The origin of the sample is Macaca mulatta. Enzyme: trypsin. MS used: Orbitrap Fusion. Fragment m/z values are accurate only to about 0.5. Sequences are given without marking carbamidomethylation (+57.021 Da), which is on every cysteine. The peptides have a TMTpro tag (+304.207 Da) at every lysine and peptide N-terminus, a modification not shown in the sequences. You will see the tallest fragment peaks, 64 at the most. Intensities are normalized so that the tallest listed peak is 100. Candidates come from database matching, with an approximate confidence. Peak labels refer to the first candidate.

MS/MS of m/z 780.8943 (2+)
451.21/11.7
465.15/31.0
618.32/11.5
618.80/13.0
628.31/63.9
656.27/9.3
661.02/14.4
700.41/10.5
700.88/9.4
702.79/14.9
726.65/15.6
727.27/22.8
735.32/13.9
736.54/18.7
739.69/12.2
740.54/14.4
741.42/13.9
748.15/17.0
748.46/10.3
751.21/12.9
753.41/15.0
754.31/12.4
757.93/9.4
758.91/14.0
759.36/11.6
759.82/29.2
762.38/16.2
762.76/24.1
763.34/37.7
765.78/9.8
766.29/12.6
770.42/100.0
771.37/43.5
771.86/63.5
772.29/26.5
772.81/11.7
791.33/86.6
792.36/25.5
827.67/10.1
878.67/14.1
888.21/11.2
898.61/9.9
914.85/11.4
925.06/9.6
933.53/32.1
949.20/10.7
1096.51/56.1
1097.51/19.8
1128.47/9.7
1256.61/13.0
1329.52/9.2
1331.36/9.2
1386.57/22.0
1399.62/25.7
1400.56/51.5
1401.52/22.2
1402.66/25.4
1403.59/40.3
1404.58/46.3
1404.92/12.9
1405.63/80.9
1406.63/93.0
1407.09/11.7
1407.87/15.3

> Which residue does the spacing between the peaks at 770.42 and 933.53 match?
The spacing comes out at 163.11. That corresponds to tyrosine (Y), residue mass 163.06.

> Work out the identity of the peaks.
465.15  b1
628.31  b2
656.27  y6-17
753.41  y7-17
763.34  a3
770.42  y7
771.37  y7 13C
771.86  p-18(2+)
791.33  b3
792.36  b3 13C
933.53  y8
1096.51  y9
1097.51  y9 13C
1386.57  b9

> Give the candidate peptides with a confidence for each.
CYYPPTSVNR, very strong

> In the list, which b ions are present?
b1, b2, b3 and b9.

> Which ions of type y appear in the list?
y7, y8 and y9.

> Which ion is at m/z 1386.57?
The ion b9 accounts for m/z 1386.57: the first 9 residues (CYYPPTSVN), charge 1+.

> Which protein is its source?
Polymeric immunoglobulin receptor (PIGR, F6WY82), residues 40 to 49.